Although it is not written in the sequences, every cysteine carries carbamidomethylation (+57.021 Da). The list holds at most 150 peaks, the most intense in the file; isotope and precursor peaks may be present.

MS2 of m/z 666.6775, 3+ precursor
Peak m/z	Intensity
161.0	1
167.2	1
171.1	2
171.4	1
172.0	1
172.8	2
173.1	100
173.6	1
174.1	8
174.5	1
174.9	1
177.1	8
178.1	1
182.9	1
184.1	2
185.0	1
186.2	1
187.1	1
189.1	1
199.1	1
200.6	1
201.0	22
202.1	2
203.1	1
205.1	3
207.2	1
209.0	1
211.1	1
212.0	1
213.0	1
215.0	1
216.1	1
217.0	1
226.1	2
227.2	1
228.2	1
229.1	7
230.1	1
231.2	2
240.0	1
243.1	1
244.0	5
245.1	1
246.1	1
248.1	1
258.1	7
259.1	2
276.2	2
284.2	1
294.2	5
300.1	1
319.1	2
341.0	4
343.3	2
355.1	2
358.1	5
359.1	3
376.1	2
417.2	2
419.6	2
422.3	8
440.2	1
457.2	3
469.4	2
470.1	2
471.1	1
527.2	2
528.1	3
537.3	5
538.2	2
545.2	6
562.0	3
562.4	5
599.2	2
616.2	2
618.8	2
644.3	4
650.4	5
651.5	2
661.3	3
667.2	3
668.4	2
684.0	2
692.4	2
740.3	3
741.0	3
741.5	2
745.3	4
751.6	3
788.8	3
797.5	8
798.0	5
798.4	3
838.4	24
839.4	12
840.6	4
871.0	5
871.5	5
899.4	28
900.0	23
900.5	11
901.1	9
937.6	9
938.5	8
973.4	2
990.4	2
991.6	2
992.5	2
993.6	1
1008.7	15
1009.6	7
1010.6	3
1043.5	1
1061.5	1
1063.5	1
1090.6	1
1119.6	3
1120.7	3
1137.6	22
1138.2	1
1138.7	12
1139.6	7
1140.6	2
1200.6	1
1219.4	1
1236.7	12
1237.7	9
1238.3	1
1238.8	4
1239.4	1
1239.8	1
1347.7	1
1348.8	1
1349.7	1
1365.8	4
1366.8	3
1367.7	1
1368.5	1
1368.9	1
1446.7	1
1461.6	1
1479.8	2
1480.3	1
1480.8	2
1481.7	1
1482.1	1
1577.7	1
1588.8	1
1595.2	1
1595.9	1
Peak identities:
ion	m/z
a2	173.1
b2	201.0
b3	258.1
y2	294.2
y3	422.3
y8++	469.4
y4	537.3
y4 iso1	538.2
y11++	618.8
y5	650.4
y5 iso1	651.5
y13++	740.3
b7-NH3	745.3
y6	751.6
y14++	797.5
y7	838.4
y7 iso1	839.4
y15++	871.0
y16++	899.4
y8	937.6
y9	1008.7
y9 iso1	1009.6
y10-H2O	1119.6
y10	1137.6
y11	1236.7
y11 iso1	1237.7
y12	1365.8
y12 iso1	1366.8
Best match: SLGFNNEVEAVSTLDKFK - 0.99
Modifications: none
Formula: C89H140N22O30
Share of listed intensity explained: 55%
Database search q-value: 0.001

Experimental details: The sample analysed here came from Arabidopsis thaliana. Experimental condition: material: seedlings (2-week-old); extract: anti-GFP immunoprecipitate. Proteins were digested with trypsin. Note that the instrument was Orbitrap Fusion. Fragment masses are of low resolution, good to about 0.5 m/z.